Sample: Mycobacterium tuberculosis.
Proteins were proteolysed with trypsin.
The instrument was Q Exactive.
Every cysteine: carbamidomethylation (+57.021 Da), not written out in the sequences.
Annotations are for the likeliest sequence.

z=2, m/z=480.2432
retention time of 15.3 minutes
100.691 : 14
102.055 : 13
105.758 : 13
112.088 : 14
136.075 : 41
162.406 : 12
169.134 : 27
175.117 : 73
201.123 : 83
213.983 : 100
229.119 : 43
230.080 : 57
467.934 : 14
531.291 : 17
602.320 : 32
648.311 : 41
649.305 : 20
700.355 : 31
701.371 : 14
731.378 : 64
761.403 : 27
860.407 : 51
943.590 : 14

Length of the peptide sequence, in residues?
The peptide is 8 residues long.

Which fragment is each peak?
102.055	immonium E
112.088	immonium R-NH3
175.117	y1
201.123	a2
229.119	b2
531.291	y4
602.320	y5
731.378	y6
860.407	y7

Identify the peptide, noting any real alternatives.
1. VEEAQLDR - 0.99